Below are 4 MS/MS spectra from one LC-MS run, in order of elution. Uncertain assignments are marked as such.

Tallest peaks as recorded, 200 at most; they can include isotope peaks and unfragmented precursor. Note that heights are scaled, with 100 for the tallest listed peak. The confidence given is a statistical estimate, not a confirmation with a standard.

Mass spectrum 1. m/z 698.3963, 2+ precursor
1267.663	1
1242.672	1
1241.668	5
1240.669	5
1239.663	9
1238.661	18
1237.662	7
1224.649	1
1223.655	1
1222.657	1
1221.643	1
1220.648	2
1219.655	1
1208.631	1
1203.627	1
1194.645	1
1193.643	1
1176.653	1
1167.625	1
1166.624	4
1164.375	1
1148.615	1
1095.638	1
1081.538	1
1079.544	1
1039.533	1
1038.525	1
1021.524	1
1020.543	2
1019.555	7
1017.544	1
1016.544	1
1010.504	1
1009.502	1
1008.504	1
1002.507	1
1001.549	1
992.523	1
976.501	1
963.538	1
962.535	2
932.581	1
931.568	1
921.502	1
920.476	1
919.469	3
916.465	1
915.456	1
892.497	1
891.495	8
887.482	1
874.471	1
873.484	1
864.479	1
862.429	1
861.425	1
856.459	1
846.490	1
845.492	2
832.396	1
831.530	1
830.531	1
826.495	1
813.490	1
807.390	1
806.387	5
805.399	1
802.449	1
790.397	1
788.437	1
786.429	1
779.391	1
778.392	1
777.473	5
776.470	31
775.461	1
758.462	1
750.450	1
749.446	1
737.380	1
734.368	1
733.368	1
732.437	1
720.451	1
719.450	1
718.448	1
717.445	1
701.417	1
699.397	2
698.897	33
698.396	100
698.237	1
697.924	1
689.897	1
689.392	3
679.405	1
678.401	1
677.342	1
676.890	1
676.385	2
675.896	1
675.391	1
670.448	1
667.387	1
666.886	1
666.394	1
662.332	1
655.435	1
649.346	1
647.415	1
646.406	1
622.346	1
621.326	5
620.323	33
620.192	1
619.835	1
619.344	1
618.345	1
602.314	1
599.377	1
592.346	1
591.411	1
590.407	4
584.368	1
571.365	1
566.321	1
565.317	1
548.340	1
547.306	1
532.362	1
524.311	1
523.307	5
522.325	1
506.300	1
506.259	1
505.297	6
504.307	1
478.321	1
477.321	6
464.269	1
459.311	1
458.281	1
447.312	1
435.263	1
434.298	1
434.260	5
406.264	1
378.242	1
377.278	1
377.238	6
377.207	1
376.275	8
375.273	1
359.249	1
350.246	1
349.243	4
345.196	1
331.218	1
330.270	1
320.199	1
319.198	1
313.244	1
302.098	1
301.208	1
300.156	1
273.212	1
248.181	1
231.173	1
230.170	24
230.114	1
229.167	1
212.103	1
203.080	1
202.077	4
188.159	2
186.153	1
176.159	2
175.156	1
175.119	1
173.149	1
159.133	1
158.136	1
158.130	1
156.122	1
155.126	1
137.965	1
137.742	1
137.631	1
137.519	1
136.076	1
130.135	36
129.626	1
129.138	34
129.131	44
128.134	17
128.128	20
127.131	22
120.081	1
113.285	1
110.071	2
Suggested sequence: [+229.1629]-FGAN[+0.9840]GEITK[+229.1629]
Conf.: 99%
Explained peaks:
698.40  prec++
129.13  reporter ion
130.14  reporter ion
129.14  reporter ion
698.90  prec++ iso1
620.32  b4
776.47  y5
230.17  whole tag
127.13  reporter ion
128.13  reporter ion
128.13  reporter ion
376.28  y1
891.50  y6
1019.56  y8
377.24  b1
505.30  b3
477.32  y2
777.47  y5 iso1
806.39  b6
621.33  b4 iso1
434.26  b2
590.41  y3
349.24  a1
689.39  prec-H2O++
919.47  b7
962.54  y7
699.40  prec++ iso2
778.39  a6
892.50  y6 iso1
719.45  y4
231.17  whole tag iso1
874.47  y6-NH3
677.34  b5
689.90  prec-H2O++ iso1
758.46  y5-H2O
506.30  b3 iso1
377.28  y1 iso1
120.08  immonium F
1002.51  b8-H2O
807.39  b6 iso1
591.41  y3 iso1
920.48  b7 iso1
873.48  y6-H2O
963.54  y7 iso1
459.31  y2-H2O
378.24  b1 iso1
302.10  int(N[+0.9840]GE)
406.26  a2
779.39  a6 iso1
1001.55  y8-H2O
350.25  a1 iso1
720.45  y4 iso1
602.31  b4-H2O
649.35  a5
478.32  y2 iso1
435.26  b2 iso1
300.16  int(GEI)
359.25  y1-NH3

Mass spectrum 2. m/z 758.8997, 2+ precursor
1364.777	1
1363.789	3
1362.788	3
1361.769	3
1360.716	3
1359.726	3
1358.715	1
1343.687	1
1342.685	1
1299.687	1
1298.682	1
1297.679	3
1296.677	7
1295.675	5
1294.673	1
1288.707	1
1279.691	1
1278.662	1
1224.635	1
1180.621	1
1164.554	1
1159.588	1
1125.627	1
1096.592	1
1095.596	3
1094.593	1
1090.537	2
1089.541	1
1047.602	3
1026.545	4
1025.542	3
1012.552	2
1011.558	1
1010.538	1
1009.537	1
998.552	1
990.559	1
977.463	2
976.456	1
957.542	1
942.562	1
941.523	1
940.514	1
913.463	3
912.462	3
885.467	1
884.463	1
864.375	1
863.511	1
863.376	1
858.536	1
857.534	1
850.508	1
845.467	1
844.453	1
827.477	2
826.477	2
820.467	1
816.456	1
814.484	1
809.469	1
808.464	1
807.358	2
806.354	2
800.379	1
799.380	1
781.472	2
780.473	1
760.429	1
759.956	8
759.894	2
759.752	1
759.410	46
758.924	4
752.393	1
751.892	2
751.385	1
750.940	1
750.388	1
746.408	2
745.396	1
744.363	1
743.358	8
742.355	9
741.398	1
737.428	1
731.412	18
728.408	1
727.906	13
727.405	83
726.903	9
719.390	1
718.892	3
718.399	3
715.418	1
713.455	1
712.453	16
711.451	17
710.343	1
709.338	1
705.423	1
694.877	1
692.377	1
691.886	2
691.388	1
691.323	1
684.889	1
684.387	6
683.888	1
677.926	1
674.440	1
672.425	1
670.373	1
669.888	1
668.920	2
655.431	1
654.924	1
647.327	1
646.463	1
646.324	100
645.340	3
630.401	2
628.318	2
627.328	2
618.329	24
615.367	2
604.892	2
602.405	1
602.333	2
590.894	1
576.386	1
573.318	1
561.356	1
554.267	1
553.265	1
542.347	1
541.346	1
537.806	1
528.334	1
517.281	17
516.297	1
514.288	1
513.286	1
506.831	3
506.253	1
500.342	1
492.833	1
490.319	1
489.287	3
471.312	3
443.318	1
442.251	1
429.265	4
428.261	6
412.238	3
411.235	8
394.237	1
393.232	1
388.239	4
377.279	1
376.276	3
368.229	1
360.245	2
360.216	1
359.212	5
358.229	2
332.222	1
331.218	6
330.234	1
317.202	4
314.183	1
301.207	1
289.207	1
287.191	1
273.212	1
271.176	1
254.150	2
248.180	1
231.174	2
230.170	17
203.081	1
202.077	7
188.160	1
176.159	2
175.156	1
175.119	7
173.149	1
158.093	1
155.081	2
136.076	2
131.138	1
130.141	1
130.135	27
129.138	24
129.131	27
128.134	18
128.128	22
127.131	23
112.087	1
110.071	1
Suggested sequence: [+229.1629]-EM[+15.9949]ANN[+0.9840]GLIPGVR
Conf.: 65%
Runners-up: something else (prob. 35%)
Explained peaks:
129.13  reporter ion
130.14  reporter ion
129.14  reporter ion
127.13  reporter ion
128.13  reporter ion
128.13  reporter ion
230.17  whole tag
711.45  y7
726.90  prec-CH4SO++
742.36  b5-CH4SO
411.24  y4-NH3
743.36  b5-CH4SO iso1
175.12  y1
428.26  y4
331.22  a1
359.21  b1
913.46  b7-CH4SO iso1
412.24  y4-NH3 iso1
912.46  b7-CH4SO
1025.54  b8-CH4SO
806.35  b5
807.36  b5 iso1
231.17  whole tag iso1
826.48  y8
627.33  b4-CH4SO
750.39  prec-NH3++
130.14  reporter ion
360.22  b1 iso1
976.46  b7
799.38  b6-CH4SO
442.25  b2-CH4SO
332.22  a1 iso1
1011.56  y10
131.14  reporter ion
1094.59  y11-CH4SO
513.29  b3-CH4SO
1089.54  b8
158.09  y1-NH3
541.35  y5
940.51  y9
1343.69  b11 iso1
863.38  b6
864.38  b6 iso1
314.18  y3-NH3
691.32  b4
1342.69  b11
112.09  immonium R-NH3
744.36  b5-CH4SO iso2
514.29  b3-CH4SO iso1

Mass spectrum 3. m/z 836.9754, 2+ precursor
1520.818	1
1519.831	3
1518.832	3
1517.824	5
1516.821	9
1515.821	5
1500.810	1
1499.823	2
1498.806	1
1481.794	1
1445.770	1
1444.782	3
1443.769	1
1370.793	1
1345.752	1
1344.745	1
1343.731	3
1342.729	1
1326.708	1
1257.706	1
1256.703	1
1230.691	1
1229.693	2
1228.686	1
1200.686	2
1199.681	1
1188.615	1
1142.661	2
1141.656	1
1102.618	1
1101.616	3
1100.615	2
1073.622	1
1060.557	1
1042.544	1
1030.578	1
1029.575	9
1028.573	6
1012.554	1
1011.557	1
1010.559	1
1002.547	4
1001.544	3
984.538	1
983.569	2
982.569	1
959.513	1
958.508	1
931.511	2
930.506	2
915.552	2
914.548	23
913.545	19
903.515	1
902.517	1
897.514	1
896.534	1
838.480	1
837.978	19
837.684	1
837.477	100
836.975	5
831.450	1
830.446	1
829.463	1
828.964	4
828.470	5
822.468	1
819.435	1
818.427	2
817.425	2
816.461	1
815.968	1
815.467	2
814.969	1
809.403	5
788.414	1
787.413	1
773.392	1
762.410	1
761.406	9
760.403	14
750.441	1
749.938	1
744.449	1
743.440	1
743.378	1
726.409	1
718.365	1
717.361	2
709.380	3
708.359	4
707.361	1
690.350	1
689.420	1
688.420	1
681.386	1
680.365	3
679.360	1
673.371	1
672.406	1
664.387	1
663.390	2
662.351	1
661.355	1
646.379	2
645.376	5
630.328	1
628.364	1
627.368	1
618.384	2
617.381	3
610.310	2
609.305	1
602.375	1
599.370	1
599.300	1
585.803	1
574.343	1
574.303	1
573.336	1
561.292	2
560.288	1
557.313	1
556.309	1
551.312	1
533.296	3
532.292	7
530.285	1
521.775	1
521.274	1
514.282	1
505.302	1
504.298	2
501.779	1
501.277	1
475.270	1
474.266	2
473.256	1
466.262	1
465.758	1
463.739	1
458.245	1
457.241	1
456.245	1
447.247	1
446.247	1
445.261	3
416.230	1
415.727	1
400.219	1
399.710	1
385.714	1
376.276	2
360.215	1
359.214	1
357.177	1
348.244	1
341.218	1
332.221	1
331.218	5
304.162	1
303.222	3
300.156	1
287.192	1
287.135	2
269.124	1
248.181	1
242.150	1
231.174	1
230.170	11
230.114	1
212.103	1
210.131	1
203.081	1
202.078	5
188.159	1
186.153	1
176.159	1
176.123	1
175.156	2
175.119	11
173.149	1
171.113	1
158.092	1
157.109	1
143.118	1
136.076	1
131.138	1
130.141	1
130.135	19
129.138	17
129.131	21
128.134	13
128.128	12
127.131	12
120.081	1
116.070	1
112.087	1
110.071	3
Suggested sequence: [+229.1629]-TNSIN[+0.9840]GLAVVGLER
Conf.: 99%
Explained peaks:
129.13  reporter ion
130.14  reporter ion
913.55  y9
129.14  reporter ion
760.40  b5
128.13  reporter ion
127.13  reporter ion
128.13  reporter ion
230.17  whole tag
175.12  y1
761.41  b5 iso1
532.29  b3
1028.57  y10
331.22  b1
836.98  prec++
645.38  b4
1001.54  b8
445.26  b2
533.30  b3 iso1
617.38  a4
303.22  a1
474.27  y4
504.30  a3
646.38  b4 iso1
817.43  b6
930.51  b7
931.51  b7 iso1
618.38  a4 iso1
287.14  y2-NH3
1100.62  b9
818.43  b6 iso1
158.09  y1-NH3
573.34  y5
457.24  y4-NH3
171.11  int(GL)
231.17  whole tag iso1
130.14  reporter ion
332.22  b1 iso1
1342.73  y13
143.12  int(GL-CO)
726.41  y7-NH3
762.41  b5 iso2
1141.66  y11
556.31  y5-NH3
176.12  y1 iso1
112.09  immonium R-NH3
1199.68  b10
627.37  b4-H2O
357.18  int(N[+0.9840]GLA)
819.44  b6 iso2
131.14  reporter ion
505.30  a3 iso1
902.52  a7
514.28  b3-H2O
1010.56  y10-H2O
1228.69  y12
400.22  y3-NH3
743.44  y7
341.22  int(GLAV)
475.27  y4 iso1
304.16  y2
242.15  int(GLA)
672.41  y6
1481.79  b13-NH3
743.38  b5-NH3
300.16  int(GLE)
574.34  y5 iso1
557.31  y5-NH3 iso1
1256.70  b11
157.11  y1-H2O
458.25  y4-NH3 iso1
903.52  a7 iso1

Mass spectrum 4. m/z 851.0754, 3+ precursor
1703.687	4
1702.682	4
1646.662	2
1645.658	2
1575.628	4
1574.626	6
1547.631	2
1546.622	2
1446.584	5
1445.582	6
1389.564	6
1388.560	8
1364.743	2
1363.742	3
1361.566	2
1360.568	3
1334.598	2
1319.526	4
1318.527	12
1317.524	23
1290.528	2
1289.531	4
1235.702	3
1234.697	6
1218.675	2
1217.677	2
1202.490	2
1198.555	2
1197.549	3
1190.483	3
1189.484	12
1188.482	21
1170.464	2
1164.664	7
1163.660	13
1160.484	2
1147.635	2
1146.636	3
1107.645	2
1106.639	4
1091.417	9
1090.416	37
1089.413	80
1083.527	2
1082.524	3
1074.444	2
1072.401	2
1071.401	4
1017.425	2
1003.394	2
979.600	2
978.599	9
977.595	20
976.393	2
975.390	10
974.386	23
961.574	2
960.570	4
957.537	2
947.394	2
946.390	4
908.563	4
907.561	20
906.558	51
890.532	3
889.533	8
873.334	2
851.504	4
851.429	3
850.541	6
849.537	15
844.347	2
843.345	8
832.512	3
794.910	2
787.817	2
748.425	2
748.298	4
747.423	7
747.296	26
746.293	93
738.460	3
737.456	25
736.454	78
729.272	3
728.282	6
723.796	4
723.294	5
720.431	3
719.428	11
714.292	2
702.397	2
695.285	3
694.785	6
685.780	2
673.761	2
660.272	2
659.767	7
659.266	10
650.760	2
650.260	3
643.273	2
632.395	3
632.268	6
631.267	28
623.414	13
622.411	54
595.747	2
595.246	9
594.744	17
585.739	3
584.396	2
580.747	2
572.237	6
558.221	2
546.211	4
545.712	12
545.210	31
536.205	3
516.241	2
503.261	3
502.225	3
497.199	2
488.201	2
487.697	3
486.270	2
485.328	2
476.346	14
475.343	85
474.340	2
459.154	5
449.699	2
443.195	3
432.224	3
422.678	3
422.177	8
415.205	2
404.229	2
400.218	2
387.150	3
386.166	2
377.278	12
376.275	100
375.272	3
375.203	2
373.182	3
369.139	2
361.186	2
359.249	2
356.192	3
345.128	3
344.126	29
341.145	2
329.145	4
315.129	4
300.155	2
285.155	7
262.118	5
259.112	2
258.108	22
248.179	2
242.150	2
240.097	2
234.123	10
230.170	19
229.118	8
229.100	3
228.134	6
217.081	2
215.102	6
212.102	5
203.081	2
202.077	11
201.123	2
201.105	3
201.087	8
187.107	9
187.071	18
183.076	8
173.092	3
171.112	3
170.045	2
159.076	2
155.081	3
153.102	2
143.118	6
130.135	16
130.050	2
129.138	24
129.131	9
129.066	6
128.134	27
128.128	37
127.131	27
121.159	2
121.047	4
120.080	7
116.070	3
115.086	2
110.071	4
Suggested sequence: DTREEDPMDVEAGEAGLNFVK[+229.1629]
Conf.: 99%
Explained peaks:
376.28  y1
746.29  b6
475.34  y2
1089.41  b9
736.45  y4
622.41  y3
906.56  y6
1090.42  b9 iso1
128.13  reporter ion
545.21  b9++
344.13  int(DPM)
631.27  b5
128.13  reporter ion
127.13  reporter ion
747.30  b6 iso1
737.46  y4 iso1
129.14  reporter ion
974.39  b8
1317.52  b11
258.11  int(EAG)
1188.48  b10
977.60  y7
907.56  y6 iso1
230.17  whole tag
187.07  int(GE)
594.74  b10++
130.14  reporter ion
476.35  y2 iso1
623.41  y3 iso1
1163.66  y9
545.71  b9++ iso1
1189.48  b10 iso1
1318.53  b11 iso1
377.28  y1 iso1
719.43  y4-NH3
234.12  int(NF-CO)
659.27  b11++
975.39  b8 iso1
129.13  reporter ion
978.60  y7 iso1
595.25  b10++ iso1
187.11  int(DV-CO)
1091.42  b9 iso2
229.12  int(VE)
1388.56  b12
183.08  int(EA-H2O)
201.09  int(EA)
422.18  b7++
843.35  b7
889.53  y6-NH3
1164.66  y9 iso1
659.77  b11++ iso1
120.08  immonium F
285.16  int(GLN)
228.13  int(LN)
572.24  int(PMDVE)
728.28  b6-H2O
1574.63  b14
1389.56  b12 iso1
632.27  b5 iso1
694.79  b12++
1234.70  y10
129.07  int(AG)
143.12  int(GL-CO)
1445.58  b13
215.10  int(DV)
262.12  int(NF)
459.15  int(DPMD)
723.29  b13++
1446.58  b13 iso1
1289.53  a11
1071.40  b9-H2O
960.57  y7-NH3
1319.53  b11 iso2
1702.68  b16
946.39  a8
1106.64  y8
748.30  b6 iso2
315.13  int(GEAG)
1703.69  b16 iso1
1575.63  b14 iso1
546.21  b9++ iso2
723.80  b13++ iso1
908.56  y6 iso2
329.15  int(AGEA)
536.21  b9-H2O++
171.11  int(GL)
1146.64  y9-NH3
443.20  int(PMDV)
720.43  y4-NH3 iso1
432.22  int(GLNF)
201.11  int(PM-CO)
1360.57  a12
345.13  int(DPM) iso1
173.09  int(EA-CO)
890.53  y6-NH3 iso1
738.46  y4 iso2
729.27  b6-NH3
356.19  int(AGLN)
373.18  b3
229.10  int(PM)
1363.74  y11
487.70  b8++
387.15  int(EAGE)
1235.70  y10 iso1
422.68  b7++ iso1
695.29  b12++ iso1
585.74  b10-H2O++
650.26  b11-H2O++
1190.48  b10 iso2
502.23  b4
832.51  y5-NH3
1217.68  y10-NH3
201.12  int(VE-CO)
1645.66  b15
1072.40  b9-H2O iso1
300.16  int(VEA)
240.10  int(EAG-H2O)
844.35  b7 iso1
1290.53  a11 iso1
159.08  int(GE-CO)
976.39  b8 iso2
1107.65  y8 iso1
1546.62  a14
714.29  b13-H2O++
1361.57  a12 iso1
259.11  int(EAG) iso1
643.27  int(PMDVEA)
516.24  int(TREE)
242.15  int(AGL)
660.27  b11++ iso2
595.75  b10++ iso2
359.25  y1-NH3
1646.66  b15 iso1
488.20  b8++ iso1
650.76  b11-H2O++ iso1
685.78  b12-H2O++
1364.74  y11 iso1
361.19  int(NFV)
1170.46  b10-H2O
979.60  y7 iso2
961.57  y7-NH3 iso1
1160.48  a10
1147.64  y9-NH3 iso1
1547.63  a14 iso1
375.20  int(LNF)
947.39  a8 iso1
1218.68  y10-NH3 iso1
217.08  b2
787.82  b14++

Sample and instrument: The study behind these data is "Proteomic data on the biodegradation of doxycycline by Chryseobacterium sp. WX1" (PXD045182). Taxonomy: Chryseobacterium sp. P567. Cleavage enzyme: trypsin. Instrument: Orbitrap Exploris 480 (fragmentation by HCD).